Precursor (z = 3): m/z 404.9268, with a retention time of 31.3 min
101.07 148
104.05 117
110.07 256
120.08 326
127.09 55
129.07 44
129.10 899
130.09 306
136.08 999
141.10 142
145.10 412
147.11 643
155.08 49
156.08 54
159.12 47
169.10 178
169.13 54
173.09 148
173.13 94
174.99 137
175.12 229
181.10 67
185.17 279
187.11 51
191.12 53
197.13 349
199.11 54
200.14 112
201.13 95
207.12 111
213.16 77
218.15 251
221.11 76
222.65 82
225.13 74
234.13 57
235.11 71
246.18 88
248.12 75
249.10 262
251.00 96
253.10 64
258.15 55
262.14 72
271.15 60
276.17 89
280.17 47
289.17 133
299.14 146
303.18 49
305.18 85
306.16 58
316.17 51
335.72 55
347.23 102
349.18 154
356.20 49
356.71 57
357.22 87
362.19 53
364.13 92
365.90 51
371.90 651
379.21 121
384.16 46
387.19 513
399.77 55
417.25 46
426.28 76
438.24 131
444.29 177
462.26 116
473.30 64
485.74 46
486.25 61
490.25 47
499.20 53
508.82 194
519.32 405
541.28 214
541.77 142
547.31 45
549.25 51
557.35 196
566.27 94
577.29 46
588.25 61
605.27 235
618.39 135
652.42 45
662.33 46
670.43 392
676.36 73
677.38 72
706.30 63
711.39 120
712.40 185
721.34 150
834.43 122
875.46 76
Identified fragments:
147.11: y1
670.43: y6
335.72: y6++
399.77: y7++
473.30: y8++
508.82: y9++
557.35: y10++
371.90: y10+++
197.13: b2
129.10: y1-H2O
130.09: y1-NH3
169.13: a2
120.08: imm. F
Leading candidate: VPAFKPGK(+57.02)ALK
Posterior probability: 65%
Competing matches: none found
Observed mass: 1211.759 Da

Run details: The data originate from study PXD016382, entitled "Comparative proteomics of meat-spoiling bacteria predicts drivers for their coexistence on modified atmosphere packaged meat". Sample conditions: material: bacterial cells; medium: meat simulation medium; time: exponential growth phase. The protein sample was treated with trypsin for digestion. Measured on Q Exactive HF-X (HCD).